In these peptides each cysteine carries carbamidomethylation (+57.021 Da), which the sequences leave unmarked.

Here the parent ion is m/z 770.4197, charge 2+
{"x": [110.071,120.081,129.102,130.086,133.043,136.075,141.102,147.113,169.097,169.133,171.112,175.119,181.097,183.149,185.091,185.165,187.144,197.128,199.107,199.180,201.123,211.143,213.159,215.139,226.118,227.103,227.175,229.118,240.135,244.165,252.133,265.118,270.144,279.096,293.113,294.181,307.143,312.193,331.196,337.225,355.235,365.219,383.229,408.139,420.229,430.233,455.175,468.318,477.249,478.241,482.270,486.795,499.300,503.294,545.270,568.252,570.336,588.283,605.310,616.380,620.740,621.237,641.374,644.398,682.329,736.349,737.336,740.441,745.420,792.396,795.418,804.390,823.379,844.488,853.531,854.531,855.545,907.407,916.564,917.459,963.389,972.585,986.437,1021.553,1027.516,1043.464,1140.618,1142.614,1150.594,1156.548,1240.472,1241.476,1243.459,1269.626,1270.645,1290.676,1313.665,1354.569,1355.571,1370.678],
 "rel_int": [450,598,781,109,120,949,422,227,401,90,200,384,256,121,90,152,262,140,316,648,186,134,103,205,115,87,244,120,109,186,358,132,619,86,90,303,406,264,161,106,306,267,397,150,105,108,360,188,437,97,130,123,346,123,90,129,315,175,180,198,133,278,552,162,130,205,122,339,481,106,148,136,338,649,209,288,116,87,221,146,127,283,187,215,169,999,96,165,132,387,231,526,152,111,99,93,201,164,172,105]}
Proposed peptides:
  Q(-17.03)LDDLKVELSQLR | 35%
  LIYEDYVSILSPK | 20%
Marked peaks, taking the likeliest candidate:
mz,ion
175.12,y1
197.13,a2
455.18,b4
486.80,y8²⁺
503.29,y4
616.38,y5
745.42,y6
795.42,b7
844.49,y7
972.59,y8

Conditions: The sample is from Mus musculus. Digestion enzyme: trypsin. The peptide ions were fragmented by HCD; the mass spectrometer was Orbitrap Exploris 480.